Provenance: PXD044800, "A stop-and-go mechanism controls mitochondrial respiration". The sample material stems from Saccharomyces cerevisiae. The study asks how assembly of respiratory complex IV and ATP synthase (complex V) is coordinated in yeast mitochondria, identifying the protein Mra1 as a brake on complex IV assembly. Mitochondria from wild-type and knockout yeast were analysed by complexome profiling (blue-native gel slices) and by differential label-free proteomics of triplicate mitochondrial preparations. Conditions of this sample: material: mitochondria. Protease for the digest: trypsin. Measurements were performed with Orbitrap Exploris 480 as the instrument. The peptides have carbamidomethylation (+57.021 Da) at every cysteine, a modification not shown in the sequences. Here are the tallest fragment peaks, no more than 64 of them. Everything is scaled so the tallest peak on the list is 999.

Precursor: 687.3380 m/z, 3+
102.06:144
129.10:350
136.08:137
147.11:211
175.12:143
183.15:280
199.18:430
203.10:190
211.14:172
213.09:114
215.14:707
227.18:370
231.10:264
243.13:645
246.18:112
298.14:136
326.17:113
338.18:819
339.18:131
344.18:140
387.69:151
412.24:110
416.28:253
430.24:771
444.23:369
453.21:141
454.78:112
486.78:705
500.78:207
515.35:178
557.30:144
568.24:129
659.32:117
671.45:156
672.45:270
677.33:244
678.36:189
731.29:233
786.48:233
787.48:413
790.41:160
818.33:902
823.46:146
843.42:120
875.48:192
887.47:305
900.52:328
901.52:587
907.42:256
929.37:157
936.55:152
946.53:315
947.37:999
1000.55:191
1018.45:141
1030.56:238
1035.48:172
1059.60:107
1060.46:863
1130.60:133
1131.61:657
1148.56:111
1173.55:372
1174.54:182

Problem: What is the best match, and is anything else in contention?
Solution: KGTM(+15.99)KDPIIIESYDDYR
Est. probability: 99%

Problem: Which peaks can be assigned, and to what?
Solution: y1+ (175.12) | y2+ (338.18) | y3+ (453.21) | y4+ (568.24) | y5+ (731.29) | y6+ (818.33) | y7+ (947.37) | y8+ (1060.46) | y9+ (1173.55) | b6+ (677.33) | b7++ (387.69) | b8+ (887.47) | b8++ (444.23) | b9+ (1000.55) | b9++ (500.78) | y7-H2O+ (929.37) | b6-H2O+ (659.32) | b9-CH4SO+ (936.55) | int. DPI (326.17) | E immonium (102.06) | Y immonium (136.08)
Probably mixed in: LETENDGVVGLVK (2+, m/z 686.87): y1+ (147.11) | b2+ (243.13) | y2+ (246.18) | b3+ (344.18) | y4+ (416.28) | y5+ (515.35) | y7+ (671.45) | y8+ (786.48) | y9+ (900.52) | y11+ (1130.60)